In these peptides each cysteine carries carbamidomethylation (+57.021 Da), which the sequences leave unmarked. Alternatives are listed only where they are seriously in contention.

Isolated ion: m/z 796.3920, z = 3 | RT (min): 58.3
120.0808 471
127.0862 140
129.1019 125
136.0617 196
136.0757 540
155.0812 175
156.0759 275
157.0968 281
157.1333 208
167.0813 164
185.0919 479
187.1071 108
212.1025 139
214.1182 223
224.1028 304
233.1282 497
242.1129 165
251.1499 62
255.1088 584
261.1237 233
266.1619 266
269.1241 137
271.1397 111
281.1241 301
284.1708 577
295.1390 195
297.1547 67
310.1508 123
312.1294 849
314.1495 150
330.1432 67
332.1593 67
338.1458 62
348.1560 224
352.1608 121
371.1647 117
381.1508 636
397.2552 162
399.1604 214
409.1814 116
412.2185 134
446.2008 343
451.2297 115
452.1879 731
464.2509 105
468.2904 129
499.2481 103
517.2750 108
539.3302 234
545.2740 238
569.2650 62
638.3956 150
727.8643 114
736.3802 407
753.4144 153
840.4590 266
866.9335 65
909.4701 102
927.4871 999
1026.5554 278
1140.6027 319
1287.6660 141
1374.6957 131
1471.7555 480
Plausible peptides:
1. [+43.0058]-GGPGSAVSPYPSFNVSSDVAALHK (probable, 90%)
Elemental formula: C105H159N29O35
Monoisotopic mass: 2386.1553 Da
Matched intensity: 86%
Bonds covered: 17 of 23
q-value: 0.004
Source protein: Annexin A1 (Anxa1, P10107)
Position in protein: 30-53
Species: Mus musculus
Identified fragments: [(120.0808, "immonium F"), (127.0862, "internal GP-CO"), (129.1019, "y1-H2O"), (136.0757, "immonium Y"), (155.0812, "internal GP"), (157.0968, "internal SP-CO"), (167.0813, "internal SP-H2O"), (185.0919, "internal SP"), (187.1071, "internal VS"), (212.1025, "internal GPG"), (214.1182, "internal NV"), (224.1028, "internal PGS-H2O"), (233.1282, "internal PY-CO"), (242.1129, "internal PGS"), (251.1499, "internal LH"), (255.1088, "b3"), (261.1237, "internal PY"), (266.1619, "y2-H2O"), (284.1708, "y2"), (312.1294, "b4"), (314.1495, "internal PSF-H2O"), (330.1432, "internal SPY-H2O"), (332.1593, "internal PSF"), (348.1560, "internal SPY"), (371.1647, "a5"), (381.1508, "b5-H2O"), (397.2552, "y3"), (399.1604, "b5"), (412.2185, "y8-NH3++"), (446.2008, "internal PSFN"), (452.1879, "b6-H2O"), (464.2509, "y9++"), (468.2904, "y4"), (499.2481, "internal PGSAVS"), (539.3302, "y5"), (545.2740, "internal PSFNV"), (569.2650, "b7"), (638.3956, "y6"), (727.8643, "y14-NH3++"), (736.3802, "y14++"), (753.4144, "y7"), (840.4590, "y8"), (909.4701, "y9-H2O"), (927.4871, "y9"), (1026.5554, "y10"), (1140.6027, "y11"), (1287.6660, "y12"), (1374.6957, "y13"), (1471.7555, "y14")]

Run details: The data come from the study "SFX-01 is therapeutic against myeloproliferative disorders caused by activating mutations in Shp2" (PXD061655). Sample: Mus musculus. The study tests whether the sulforaphane complex SFX-01 inhibits hyperactive Shp2 in a Ptpn11 D61G mouse model of Noonan syndrome. For phosphoproteomics, CD11b+ myeloid bone marrow cells from wild-type or Ptpn11 D61G heterozygous mice were treated with PBS or 10 µM SFX-01 for 2 h, and their phosphopeptides were profiled. Conditions of this sample: material: CD11b+ myeloid bone marrow cells; genotype: Ptpn11 D61G heterozygous; time: 2 h; medium: serum-free medium; extract: TiO2-enriched phosphopeptides. Protease: trypsin. For these measurements the instrument was Q Exactive.